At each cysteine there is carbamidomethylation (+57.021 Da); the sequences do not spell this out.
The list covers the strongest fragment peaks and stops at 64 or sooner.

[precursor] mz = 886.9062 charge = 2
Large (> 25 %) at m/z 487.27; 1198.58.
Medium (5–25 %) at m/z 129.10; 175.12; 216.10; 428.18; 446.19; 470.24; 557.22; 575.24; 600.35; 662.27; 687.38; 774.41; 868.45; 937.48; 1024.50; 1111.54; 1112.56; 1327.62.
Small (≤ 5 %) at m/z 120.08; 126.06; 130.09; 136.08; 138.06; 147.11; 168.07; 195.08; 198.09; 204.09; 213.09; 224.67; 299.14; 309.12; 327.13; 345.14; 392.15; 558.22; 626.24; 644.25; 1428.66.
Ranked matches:
- [Acetyl]-STNTESSSYSSLPSQR [99%]
Modified residues: acetylation on the N-terminus
Calculated mass: 1771.7861 Da
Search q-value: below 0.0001
Order taken from the database: S1-N3, P13-Q15
Fragment ions:
136.08 → immonium Y
175.12 → y1+
198.09 → internal-TN-H2O
213.09 → b2-H2O+
216.10 → internal-TN
327.13 → b3-H2O+
345.14 → b3+
428.18 → b4-H2O+
446.19 → b4+
470.24 → y4-NH3+
487.27 → y4+
557.22 → b5-H2O+
575.24 → b5+
600.35 → y5+
644.25 → b6-H2O+
662.27 → b6+
687.38 → y6+
774.41 → y7+
937.48 → y8+
1024.50 → y9+
1111.54 → y10+
1198.58 → y11+
1327.62 → y12+
1428.66 → y13+

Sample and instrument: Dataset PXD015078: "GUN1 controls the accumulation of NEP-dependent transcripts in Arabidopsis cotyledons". The biological material was derived from Arabidopsis thaliana. Recorded for this sample: strain: Col-0; genotype: wild type; material: seedlings (cotyledons); treatment: lincomycin; time: 6 days after sowing; extract: soluble protein fraction. Protein digestion was performed with trypsin. Source instrument: Q Exactive.